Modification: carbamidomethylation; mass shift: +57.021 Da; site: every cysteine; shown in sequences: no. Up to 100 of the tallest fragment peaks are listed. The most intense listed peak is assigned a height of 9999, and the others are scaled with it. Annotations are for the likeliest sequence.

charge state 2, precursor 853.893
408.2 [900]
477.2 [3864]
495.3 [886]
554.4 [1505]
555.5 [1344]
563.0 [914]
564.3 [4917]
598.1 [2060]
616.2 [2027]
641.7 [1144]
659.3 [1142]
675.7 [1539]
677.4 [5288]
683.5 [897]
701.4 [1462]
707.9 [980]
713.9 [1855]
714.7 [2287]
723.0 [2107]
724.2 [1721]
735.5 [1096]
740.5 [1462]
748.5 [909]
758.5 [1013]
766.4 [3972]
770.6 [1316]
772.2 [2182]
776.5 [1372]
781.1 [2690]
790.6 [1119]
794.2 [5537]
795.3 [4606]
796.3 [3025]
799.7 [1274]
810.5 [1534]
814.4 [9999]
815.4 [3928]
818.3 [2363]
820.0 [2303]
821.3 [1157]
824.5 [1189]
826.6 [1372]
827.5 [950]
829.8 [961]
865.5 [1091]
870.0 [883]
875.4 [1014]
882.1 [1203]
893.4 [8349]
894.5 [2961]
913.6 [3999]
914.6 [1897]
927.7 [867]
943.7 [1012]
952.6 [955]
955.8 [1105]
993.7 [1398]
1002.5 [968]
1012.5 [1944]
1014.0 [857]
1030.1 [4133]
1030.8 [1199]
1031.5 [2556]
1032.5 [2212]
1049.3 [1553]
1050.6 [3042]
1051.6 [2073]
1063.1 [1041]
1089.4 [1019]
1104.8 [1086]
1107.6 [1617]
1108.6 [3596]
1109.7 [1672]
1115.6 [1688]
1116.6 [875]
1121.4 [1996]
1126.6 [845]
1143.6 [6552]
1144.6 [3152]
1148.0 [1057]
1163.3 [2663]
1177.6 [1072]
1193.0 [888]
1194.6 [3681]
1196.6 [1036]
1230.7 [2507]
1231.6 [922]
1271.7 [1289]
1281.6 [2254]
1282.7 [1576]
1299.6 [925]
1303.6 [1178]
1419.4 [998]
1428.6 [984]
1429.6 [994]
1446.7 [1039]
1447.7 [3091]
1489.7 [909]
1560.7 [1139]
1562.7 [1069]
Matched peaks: y4+ = 477.2, y5+ +S = 564.3, y6+ +L = 677.4, y7+ +H = 814.4, y8+ +V = 913.6, y9+ +H = 1050.6, y10+ +G = 1107.6, y10++ = 554.4, y11+ +S = 1194.6, y11++ = 598.1, y12+ +S = 1281.6, y13++ +Y = 723.0, y14++ +S = 766.4, b7+ = 794.2, b8+ +V = 893.4, b10+ +HL = 1143.6, b13+ +SSE = 1446.7, b14+ +N = 1560.7, y11-NH3+ = 1177.6, b3-H2O+ = 408.2, b4-H2O+ = 495.3, b8-H2O+ = 875.4, b9-H2O+ = 1012.5, b12-H2O+ = 1299.6, b13-H2O+ = 1428.6, y6-H2O+ or b12++ = 659.3, y7+ M+1 = 815.4, b8+ M+1 = 894.5, y8+ M+1 = 914.6, y9+ M+1 = 1051.6, b10+ M+1 = 1144.6, y12+ M+1 = 1282.7
Best hit: [+27.9949]-FSYSSGHVHLSSENK
Conf.: 90%
Could also be: n/a
Molecular formula: C74H107N21O26 | Intensity explained: 48% | Bond coverage: 13 of 14 | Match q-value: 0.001 | From protein: Complement C5 (C5, P01031) | Protein positions: 64-78 | Species: Homo sapiens

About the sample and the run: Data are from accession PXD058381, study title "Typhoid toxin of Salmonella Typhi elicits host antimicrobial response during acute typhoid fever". Taxon: Homo sapiens. Sample conditions: material: blood plasma, immunodepleted of 14 abundant proteins. The protease used was trypsin. Mass spectrometer: LTQ Orbitrap Elite. Fragmentation method: CID. Low-resolution MS/MS; allow 0.5 m/z on fragment masses.